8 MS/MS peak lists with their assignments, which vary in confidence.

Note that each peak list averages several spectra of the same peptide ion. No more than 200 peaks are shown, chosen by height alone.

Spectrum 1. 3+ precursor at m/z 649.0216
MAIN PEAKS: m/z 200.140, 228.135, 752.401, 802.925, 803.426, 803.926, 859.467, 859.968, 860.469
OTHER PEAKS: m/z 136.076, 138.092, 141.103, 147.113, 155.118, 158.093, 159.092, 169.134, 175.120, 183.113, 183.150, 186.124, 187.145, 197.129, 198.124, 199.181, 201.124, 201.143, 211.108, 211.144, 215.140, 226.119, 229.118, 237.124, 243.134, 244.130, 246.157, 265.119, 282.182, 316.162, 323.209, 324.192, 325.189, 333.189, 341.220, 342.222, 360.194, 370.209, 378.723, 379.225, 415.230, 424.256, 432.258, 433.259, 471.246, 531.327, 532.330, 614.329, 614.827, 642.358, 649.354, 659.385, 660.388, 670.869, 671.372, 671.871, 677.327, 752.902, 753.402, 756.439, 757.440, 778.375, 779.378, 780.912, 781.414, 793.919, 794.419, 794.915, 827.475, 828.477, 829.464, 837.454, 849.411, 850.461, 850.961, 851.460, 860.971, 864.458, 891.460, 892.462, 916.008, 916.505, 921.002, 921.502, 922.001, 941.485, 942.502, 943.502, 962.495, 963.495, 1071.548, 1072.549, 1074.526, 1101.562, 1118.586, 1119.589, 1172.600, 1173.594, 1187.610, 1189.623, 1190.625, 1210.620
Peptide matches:
- NLLTYLREDAPQVVSAR [secure, 99%]
Matched peaks:
136.08,immonium Y
158.09,y1-NH3+
175.12,y1+
187.15,int. LT-CO
197.13,int. LT-H2O
198.12,int. PQ-CO
200.14,a2+
201.14,a2+ iso1
211.11,b2-NH3+
215.14,int. LT
226.12,int. PQ
228.14,b2+
237.12,int. TY-CO
246.16,y2+
265.12,int. TY
316.16,y3-NH3+
323.21,b3-H2O+
324.19,b3-NH3+
325.19,int. PQV
333.19,y3+
341.22,b3+
342.22,b3+ iso1
370.21,y7-NH3++
378.72,y7++
379.23,y7++ iso1
415.23,y4-NH3+
424.26,b4-H2O+
432.26,y4+
433.26,int. YLR
531.33,y5+
532.33,y5+ iso1
614.33,y11++
614.83,y11++ iso1
642.36,y6-NH3+
659.39,y6+
660.39,y6+ iso1
670.87,y12++
671.37,y12++ iso1
671.87,y12++ iso2
752.40,y13++
752.90,y13++ iso1
753.40,y13++ iso2
756.44,y7+
757.44,y7+ iso1
793.92,y14-H2O++
794.42,y14-NH3++
794.92,y14-NH3++ iso1
802.93,y14++
803.43,y14++ iso1
803.93,y14++ iso2
827.48,y8+
828.48,y8+ iso1
850.46,b15++
850.96,b15++ iso1
851.46,b15++ iso2
859.47,y15++
859.97,y15++ iso1
860.47,y15++ iso2
860.97,y15++ iso3
916.01,y16++
916.51,y16++ iso1
942.50,y9+
943.50,y9+ iso1
1071.55,y10+
1072.55,y10+ iso1
1101.56,b9-NH3+
1118.59,b9+
1119.59,b9+ iso1
1172.60,b10-NH3+
1173.59,b10-NH3+ iso1
1189.62,b10+
1190.63,b10+ iso1
1210.62,y11-NH3+

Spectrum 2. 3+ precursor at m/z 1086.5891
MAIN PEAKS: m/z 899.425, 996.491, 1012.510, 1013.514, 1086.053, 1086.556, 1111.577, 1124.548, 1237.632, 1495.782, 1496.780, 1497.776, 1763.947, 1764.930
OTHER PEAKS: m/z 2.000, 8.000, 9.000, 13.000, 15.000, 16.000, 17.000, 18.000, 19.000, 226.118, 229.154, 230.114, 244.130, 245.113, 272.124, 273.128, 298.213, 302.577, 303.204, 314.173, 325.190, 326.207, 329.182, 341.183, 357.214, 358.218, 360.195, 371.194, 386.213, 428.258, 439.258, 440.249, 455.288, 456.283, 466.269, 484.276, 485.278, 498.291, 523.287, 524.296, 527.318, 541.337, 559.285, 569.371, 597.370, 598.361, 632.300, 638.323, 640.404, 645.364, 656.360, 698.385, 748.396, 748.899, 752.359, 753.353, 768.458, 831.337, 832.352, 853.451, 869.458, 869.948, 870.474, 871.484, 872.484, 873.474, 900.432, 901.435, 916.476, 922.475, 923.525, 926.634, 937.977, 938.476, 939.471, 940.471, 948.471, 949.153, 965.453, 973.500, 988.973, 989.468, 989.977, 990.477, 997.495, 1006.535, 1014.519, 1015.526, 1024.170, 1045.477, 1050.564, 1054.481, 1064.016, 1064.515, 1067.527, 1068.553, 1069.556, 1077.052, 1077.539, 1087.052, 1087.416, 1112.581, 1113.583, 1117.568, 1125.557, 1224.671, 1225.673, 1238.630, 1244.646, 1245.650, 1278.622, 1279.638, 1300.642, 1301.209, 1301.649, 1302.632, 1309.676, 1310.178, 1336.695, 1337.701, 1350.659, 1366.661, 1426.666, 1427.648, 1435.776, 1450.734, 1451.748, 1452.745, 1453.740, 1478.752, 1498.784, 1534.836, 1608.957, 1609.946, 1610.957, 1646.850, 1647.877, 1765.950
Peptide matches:
- NGRILENGEVKPLDVKVGDIVIFNDGYGVK [probable, 90%]
Matched peaks:
229.15,y2-NH3+
272.12,int. VGD
273.13,int. VGD iso1
303.20,y3+
357.21,int. EVK
358.22,int. EVK iso1
456.28,int. LDVK
466.27,y4+
523.29,y5+
524.30,y5+ iso1
638.32,y6+
645.36,b12-H2O++
748.40,y14++
748.90,y14++ iso1
752.36,y7+
753.35,y7+ iso1
853.45,y16-NH3++
873.47,b16-NH3++
899.43,y8+
900.43,y8+ iso1
901.44,y8+ iso2
1012.51,y9+
1013.51,y9+ iso1
1014.52,y9+ iso2
1015.53,y9+ iso3
1111.58,y10+
1112.58,y10+ iso1
1113.58,y10+ iso2
1224.67,y11+
1225.67,y11+ iso1
1478.75,y14-NH3+
1495.78,y14+
1496.78,y14+ iso1
1497.78,y14+ iso2
1498.78,y14+ iso3
1534.84,y28-H2O++

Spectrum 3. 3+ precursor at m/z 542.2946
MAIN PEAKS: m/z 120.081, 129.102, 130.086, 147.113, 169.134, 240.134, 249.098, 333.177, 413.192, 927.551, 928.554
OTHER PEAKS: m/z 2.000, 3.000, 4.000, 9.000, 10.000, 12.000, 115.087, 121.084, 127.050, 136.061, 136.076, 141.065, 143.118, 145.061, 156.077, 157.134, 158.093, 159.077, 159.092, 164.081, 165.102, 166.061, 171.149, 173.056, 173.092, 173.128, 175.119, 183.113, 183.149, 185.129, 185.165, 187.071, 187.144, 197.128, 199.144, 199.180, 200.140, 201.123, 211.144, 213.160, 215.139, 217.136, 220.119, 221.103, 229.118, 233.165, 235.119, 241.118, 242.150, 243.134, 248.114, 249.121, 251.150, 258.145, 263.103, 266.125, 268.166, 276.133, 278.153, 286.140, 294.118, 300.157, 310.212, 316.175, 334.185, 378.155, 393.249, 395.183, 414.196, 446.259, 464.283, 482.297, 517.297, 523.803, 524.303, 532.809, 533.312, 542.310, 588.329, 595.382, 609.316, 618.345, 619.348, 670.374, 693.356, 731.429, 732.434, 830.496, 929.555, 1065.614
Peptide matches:
- N(deam)GLFQHPVLTAIGEK [secure, 99%]
Matched peaks:
120.08,immonium F
121.08,immonium F iso1
129.10,y1-H2O+
130.09,y1-NH3+
145.06,a2+
147.11,y1+
157.13,int. AI-CO
159.08,int. GE-CO
169.13,int. PV-CO
173.06,b2+
173.09,int. TA
185.13,int. AI
185.17,int. VL-CO
187.07,int. GE
187.14,int. LT-CO
197.13,int. PV
213.16,int. VL
215.14,int. LT
235.12,int. HP
242.15,int. AIG
258.15,a3+
266.13,int. QH
276.13,int. FQ
286.14,b3+
300.16,int. IGE
310.21,int. PVL
333.18,y3+
334.19,int. HPV
413.19,int. FQH
414.20,int. FQH iso1
446.26,y4+
464.28,y9++
482.30,int. PVLTA
517.30,y5+
523.80,y10-H2O++
524.30,y10-H2O++ iso1
532.81,y10++
533.31,y10++ iso1
588.33,y11-NH3++
595.38,int. PVLTAI
618.35,y6+
619.35,y6+ iso1
670.37,y12++
731.43,y7+
732.43,y7+ iso1
830.50,y8+
927.55,y9+
928.55,y9+ iso1
929.56,y9+ iso2

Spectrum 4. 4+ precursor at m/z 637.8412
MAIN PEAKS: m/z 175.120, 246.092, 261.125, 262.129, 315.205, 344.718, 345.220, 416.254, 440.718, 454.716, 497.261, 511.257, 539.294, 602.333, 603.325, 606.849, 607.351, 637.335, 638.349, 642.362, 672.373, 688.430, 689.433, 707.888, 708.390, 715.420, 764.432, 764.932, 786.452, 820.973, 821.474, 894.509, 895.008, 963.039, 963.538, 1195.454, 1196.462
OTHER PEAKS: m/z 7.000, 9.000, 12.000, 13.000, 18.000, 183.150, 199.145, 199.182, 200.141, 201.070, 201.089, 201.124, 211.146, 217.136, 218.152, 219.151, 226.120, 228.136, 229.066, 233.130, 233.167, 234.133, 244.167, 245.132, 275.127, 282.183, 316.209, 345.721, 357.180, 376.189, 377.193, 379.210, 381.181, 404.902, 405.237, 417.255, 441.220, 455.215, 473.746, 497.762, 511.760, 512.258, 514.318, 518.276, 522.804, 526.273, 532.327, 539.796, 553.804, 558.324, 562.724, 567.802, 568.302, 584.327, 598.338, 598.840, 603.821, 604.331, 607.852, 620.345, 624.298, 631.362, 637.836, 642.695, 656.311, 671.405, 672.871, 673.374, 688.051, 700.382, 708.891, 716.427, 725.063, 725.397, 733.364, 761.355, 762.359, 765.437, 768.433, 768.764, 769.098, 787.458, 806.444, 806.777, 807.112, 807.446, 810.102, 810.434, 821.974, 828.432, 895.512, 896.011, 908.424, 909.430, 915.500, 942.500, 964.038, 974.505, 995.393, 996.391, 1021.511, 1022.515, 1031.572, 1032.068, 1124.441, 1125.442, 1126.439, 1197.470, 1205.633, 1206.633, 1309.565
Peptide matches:
- MNLQHHFLIAMPALQDPIFRR [secure, 99%]
Matched peaks:
175.12,y1+
183.15,int. PI-CO
200.14,int. NL-CO
211.15,int. PI
228.14,int. NL
229.07,b2-NH3+
246.09,b2+
275.13,int. HH
282.18,int. PAL
344.72,y5++
345.22,y5++ iso1
345.72,y5++ iso2
357.18,int. LQD
379.21,int. LQH
381.18,b6++
404.90,y10+++
405.24,y10+++ iso1
454.72,b7++
455.22,b7++ iso1
511.26,b8++
511.76,b8++ iso1
512.26,b8++ iso2
514.32,int. PIFR
522.80,y8++
558.32,y9++
567.80,b9++
568.30,b9++ iso1
598.34,y10-NH3++
598.84,y10-NH3++ iso1
603.33,b10++
603.82,b10++ iso1
604.33,b10++ iso2
606.85,y10++
607.35,y10++ iso1
607.85,y10++ iso2
624.30,b5+
637.84,precursor++++
642.36,y16+++
642.70,y16+++ iso1
671.41,y5-NH3+
672.37,y11++
672.87,y11++ iso1
673.37,y11++ iso2
688.05,y17+++
688.43,y5+
689.43,y5+ iso1
707.89,y12++
708.39,y12++ iso1
708.89,y12++ iso2
733.36,a6+
761.36,b6+
762.36,b6+ iso1
764.43,y13++
764.93,y13++ iso1
765.44,y13++ iso2
768.43,y19+++
768.76,y19+++ iso1
769.10,y19+++ iso2
806.44,y20+++
806.78,y20+++ iso1
807.11,y20+++ iso2
807.45,y20+++ iso3
820.97,y14++
821.47,y14++ iso1
821.97,y14++ iso2
894.51,y15++
895.01,y15++ iso1
895.51,y15++ iso2
896.01,y15++ iso3
908.42,b7+
909.43,b7+ iso1
963.04,y16++
963.54,y16++ iso1
964.04,y16++ iso2
1021.51,b8+
1022.52,b8+ iso1
1031.57,y17++
1032.07,y17++ iso1
1205.63,b10+
1206.63,b10+ iso1

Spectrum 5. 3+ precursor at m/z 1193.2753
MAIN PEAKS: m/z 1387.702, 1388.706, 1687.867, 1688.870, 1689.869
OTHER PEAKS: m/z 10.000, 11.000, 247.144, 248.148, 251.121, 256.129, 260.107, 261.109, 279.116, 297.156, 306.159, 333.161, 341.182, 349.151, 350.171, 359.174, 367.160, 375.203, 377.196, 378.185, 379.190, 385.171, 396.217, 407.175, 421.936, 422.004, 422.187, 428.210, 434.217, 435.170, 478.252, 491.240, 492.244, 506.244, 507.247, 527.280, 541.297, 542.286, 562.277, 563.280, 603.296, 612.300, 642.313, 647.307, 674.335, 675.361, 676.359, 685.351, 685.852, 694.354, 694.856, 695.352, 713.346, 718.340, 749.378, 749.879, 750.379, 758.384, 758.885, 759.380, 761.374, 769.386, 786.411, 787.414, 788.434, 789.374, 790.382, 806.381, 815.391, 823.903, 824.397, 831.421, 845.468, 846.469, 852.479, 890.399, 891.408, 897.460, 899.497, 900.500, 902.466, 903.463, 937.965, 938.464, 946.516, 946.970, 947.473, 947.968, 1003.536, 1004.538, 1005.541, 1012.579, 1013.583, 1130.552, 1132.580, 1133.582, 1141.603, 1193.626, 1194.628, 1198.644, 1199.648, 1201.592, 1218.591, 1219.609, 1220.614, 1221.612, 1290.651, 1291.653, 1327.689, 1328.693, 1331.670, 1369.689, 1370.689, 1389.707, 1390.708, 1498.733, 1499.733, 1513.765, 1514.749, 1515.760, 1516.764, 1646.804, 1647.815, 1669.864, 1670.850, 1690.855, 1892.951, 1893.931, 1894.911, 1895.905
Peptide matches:
- NGTLQHPVKGVHTGSRVFM(ox)QPASEGTGIIAGGAMR [probable, 85%]
Matched peaks:
256.13,int. PAS
260.11,int. GAM
261.11,int. GAM iso1
297.16,int. QPA
306.16,y2+
377.20,y3+
385.17,int. PASE
434.22,y4+
491.24,y5+
492.24,y5+ iso1
562.28,y6+
563.28,y6+ iso1
675.36,y7+
676.36,y7+ iso1
694.35,y15++
694.86,y15++ iso1
695.35,y15++ iso2
749.38,y16-H2O++
749.88,y16-H2O++ iso1
750.38,y16-H2O++ iso2
758.38,y16++
758.89,y16++ iso1
759.38,y16++ iso2
845.47,y9+
846.47,y9+ iso1
946.52,y10+
1003.54,y11+
1004.54,y11+ iso1
1005.54,y11+ iso2
1132.58,y12+
1133.58,y12+ iso1
1201.59,y13-H2O+
1219.61,y13+
1220.61,y13+ iso1
1221.61,y13+ iso2
1290.65,y14+
1291.65,y14+ iso1
1387.70,y15+
1388.71,y15+ iso1
1389.71,y15+ iso2
1390.71,y15+ iso3
1498.73,y16-NH3+
1499.73,y16-NH3+ iso1
1515.76,y16+
1516.76,y16+ iso1

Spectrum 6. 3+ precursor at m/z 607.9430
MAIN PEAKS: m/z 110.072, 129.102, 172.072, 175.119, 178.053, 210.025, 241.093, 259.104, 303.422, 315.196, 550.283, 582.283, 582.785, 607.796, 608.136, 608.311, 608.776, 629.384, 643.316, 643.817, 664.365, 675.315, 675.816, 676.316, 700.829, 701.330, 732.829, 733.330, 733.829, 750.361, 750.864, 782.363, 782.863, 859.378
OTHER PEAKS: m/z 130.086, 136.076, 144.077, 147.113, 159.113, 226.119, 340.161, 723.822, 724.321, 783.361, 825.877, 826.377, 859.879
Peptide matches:
- NGSVDGEGM(ox)TNN(deam)GRGALR [probable, 90%]
Matched peaks:
144.08,a2+
172.07,b2+
175.12,y1+
241.09,b3-H2O+
259.10,b3+
315.20,y6++
340.16,b4-H2O+
550.28,y11-CH4SO++
582.28,y11++
582.79,y11++ iso1
629.38,y6+
643.32,y13-CH4SO++
643.82,y13-CH4SO++ iso1
675.32,y13++
675.82,y13++ iso1
676.32,y13++ iso2
700.83,y14-CH4SO++
701.33,y14-CH4SO++ iso1
723.82,y14-H2O++
724.32,y14-NH3++
732.83,y14++
733.33,y14++ iso1
733.83,y14++ iso2
750.36,y15-CH4SO++
750.86,y15-CH4SO++ iso1
782.36,y15++
782.86,y15++ iso1
783.36,y15++ iso2
825.88,y16++
826.38,y16++ iso1

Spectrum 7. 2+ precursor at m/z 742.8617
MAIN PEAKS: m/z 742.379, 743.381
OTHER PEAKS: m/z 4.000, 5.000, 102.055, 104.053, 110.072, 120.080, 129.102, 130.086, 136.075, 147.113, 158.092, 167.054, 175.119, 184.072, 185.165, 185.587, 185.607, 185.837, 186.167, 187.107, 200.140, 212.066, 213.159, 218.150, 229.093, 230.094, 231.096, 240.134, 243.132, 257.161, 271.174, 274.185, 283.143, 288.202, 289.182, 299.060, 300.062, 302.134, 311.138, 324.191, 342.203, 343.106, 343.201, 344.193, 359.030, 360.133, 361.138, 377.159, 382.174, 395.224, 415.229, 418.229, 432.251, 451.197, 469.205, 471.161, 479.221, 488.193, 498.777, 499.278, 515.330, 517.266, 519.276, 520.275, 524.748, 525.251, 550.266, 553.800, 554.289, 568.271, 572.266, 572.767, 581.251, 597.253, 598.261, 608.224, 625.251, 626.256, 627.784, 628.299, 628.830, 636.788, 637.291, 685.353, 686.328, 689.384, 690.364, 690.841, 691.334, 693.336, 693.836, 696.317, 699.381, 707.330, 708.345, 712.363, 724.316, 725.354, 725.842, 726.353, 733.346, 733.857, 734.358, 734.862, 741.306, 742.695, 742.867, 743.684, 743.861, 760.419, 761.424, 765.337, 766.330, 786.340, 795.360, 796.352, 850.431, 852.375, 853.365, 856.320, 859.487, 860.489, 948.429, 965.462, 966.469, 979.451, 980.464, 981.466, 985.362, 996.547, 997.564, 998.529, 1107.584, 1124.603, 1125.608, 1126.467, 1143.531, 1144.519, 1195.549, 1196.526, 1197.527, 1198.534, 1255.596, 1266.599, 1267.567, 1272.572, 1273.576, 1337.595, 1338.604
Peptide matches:
- N(deam)NMQHVAGITEAAK [favoured, 70%]
- NN(deam)MQHVAGITEAAK [outside chance, 15%]
- NNMQ(deam)HVAGITEAAK [outside chance, 15%]
Matched peaks for the leading candidate:
102.06,immonium E
104.05,immonium M
110.07,immonium H
129.10,y1-H2O+
130.09,y1-NH3+
147.11,y1+
200.14,y2-H2O+
212.07,b2-H2O+
218.15,y2+
271.17,y3-H2O+
302.13,int. TEA
343.11,b3-H2O+
343.20,int. AGIT
418.23,y4+
471.16,b4-H2O+
498.78,y10++
499.28,y10++ iso1
519.28,y5+
520.28,y5+ iso1
553.80,y11-H2O++
554.29,y11-NH3++
608.22,b5-H2O+
685.35,y13++
689.38,y7+
733.86,precursor-H2O++
734.36,precursor-H2O++ iso1
734.86,precursor-H2O++ iso2
742.87,precursor++
760.42,y8+
761.42,y8+ iso1
853.37,b8+
859.49,y9+
860.49,y9+ iso1
948.43,b9-H2O+
996.55,y10+
997.56,y10+ iso1
1107.58,y11-NH3+
1124.60,y11+
1125.61,y11+ iso1
1196.53,b11+
1267.57,b12+

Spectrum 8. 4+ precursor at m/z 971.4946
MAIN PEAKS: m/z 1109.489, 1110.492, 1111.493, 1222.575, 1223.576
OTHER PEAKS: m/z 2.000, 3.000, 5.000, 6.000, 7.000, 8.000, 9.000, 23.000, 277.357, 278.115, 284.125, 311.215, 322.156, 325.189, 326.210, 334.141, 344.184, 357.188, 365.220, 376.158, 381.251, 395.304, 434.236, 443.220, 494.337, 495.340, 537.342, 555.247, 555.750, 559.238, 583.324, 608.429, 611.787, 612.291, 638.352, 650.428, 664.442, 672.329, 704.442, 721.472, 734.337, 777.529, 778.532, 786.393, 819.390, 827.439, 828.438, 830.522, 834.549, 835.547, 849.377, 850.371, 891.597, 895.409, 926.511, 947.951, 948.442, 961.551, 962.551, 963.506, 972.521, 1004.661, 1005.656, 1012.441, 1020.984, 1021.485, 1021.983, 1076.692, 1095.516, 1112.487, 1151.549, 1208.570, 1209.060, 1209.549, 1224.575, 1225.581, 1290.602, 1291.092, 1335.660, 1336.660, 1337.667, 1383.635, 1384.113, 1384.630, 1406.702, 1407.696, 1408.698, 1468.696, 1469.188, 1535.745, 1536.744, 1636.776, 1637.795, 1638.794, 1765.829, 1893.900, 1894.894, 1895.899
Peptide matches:
- NLPVLLALIGIWYN(deam)NFFGAETEAILPYDQYMHR [probable, 85%]
- NLPVLLALIGIWYNN(deam)FFGAETEAILPYDQYMHR [outside chance, 15%]
Matched peaks for the leading candidate:
325.19,b3+
357.19,int. GIW
376.16,int. PYD
443.22,y3+
494.34,int. PVLLA
495.34,int. PVLLA iso1
537.34,b5+
555.25,y8++
555.75,y8++ iso1
611.79,y9++
612.29,y9++ iso1
650.43,b6+
704.44,b7-NH3+
721.47,b7+
734.34,y5+
834.55,b8+
835.55,b8+ iso1
849.38,y6+
850.37,y6+ iso1
1004.66,b10+
1005.66,b10+ iso1
1012.44,y7+
1020.98,y17++
1021.49,y17++ iso1
1021.98,y17++ iso2
1109.49,y8+
1110.49,y8+ iso1
1111.49,y8+ iso2
1112.49,y8+ iso3
1151.55,y19++
1222.58,y9+
1223.58,y9+ iso1
1224.58,y9+ iso2
1225.58,y9+ iso3
1290.60,y21++
1291.09,y21++ iso1
1335.66,y10+
1336.66,y10+ iso1
1337.67,y10+ iso2
1383.64,y22++
1406.70,y11+
1407.70,y11+ iso1
1408.70,y11+ iso2
1468.70,y24++
1469.19,y24++ iso1
1535.75,y12+
1536.74,y12+ iso1
1636.78,y13+
1637.80,y13+ iso1
1638.79,y13+ iso2
1765.83,y14+
1893.90,y16+
1894.89,y16+ iso1
1895.90,y16+ iso2

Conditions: Species of origin: Escherichia coli. Precursors were fragmented using HCD.